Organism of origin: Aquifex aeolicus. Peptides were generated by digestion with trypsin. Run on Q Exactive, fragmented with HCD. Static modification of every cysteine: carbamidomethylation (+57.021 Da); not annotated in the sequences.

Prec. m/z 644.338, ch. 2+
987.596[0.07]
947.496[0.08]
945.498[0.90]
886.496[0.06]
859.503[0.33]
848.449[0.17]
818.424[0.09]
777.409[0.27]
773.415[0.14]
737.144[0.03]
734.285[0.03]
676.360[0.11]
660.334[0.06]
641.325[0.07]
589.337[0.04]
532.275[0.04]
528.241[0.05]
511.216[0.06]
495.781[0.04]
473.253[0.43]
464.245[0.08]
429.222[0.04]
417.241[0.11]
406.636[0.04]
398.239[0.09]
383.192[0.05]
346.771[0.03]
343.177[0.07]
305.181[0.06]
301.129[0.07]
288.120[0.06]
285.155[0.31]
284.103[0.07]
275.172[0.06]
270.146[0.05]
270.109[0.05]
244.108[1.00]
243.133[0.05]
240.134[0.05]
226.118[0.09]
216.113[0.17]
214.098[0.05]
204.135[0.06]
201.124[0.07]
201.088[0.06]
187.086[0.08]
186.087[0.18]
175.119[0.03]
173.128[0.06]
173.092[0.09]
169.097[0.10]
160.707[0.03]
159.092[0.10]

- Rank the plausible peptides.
  GWVPATSGNISAK
Reliability: 99%

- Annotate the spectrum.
  305.181 = y3, 676.360 = y7, 777.409 = y8, 848.449 = y9, 945.498 = y10, 473.253 = y10++, 244.108 = b2, 343.177 = b3, 201.124 = y2-NH3, 464.245 = y10-H2O++, 216.113 = a2, 169.097 = internal PA, 173.092 = internal AT, 270.146 = internal PAT, 285.155 = internal GNI, 528.241 = internal PATSGN, 159.092 = immonium W
Apparently also in the isolation window: WNKPVAAFVAGK (2+), giving 204.135 = y2, 275.172 = y3, 301.129 = b2, 429.222 = b3, 859.503 = y9, 987.596 = y10